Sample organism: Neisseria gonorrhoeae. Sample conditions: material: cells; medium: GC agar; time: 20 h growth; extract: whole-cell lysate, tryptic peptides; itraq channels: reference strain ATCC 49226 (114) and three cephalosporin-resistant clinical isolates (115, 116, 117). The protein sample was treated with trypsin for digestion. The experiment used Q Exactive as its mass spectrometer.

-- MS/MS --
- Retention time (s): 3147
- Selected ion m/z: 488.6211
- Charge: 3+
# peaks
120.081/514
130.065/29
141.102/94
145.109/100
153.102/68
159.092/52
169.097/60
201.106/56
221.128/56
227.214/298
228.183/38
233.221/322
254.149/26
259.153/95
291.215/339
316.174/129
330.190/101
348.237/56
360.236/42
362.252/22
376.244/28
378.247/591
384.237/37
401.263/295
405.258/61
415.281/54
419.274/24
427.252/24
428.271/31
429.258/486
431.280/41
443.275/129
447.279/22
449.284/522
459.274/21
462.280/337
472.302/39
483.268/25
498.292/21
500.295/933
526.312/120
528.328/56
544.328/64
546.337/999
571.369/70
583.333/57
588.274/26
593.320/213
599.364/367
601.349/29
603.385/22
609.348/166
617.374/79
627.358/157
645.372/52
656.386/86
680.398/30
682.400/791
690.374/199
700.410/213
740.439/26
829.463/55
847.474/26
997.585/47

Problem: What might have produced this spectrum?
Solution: [iTRAQ4plex]-NGIAVTFAPASK[iTRAQ4plex] - 99%

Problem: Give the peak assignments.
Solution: 120.081 [immonium F] | 141.102 [int. AP-CO] | 145.109 [tag ion] | 169.097 [int. AP] | 259.153 [b(1)] | 291.215 [y(1)] | 316.174 [b(2)] | 360.236 [y(2)-H2O] | 378.247 [y(2)] | 401.263 [a(3)] | 429.258 [b(3)] | 449.284 [y(3)] | 472.302 [a(4)] | 483.268 [b(4)-NH3] | 500.295 [b(4)] | 528.328 [y(4)-H2O] | 546.337 [y(4)] | 571.369 [a(5)] | 599.364 [b(5)] | 617.374 [y(5)] | 682.400 [b(6)-H2O] | 700.410 [b(6)] | 829.463 [b(7)-H2O] | 847.474 [b(7)]

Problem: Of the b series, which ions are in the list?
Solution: b1, b2, b3, b4, b5, b6 and b7.

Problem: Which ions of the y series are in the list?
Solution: y1, y2, y3, y4 and y5.

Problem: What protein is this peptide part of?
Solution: Putrescine-binding periplasmic protein (ESCNG_210005, A0AB74EQN8), residues 335 to 346 (other genes whose proteins hold it: 2).

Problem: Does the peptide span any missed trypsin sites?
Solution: No, none.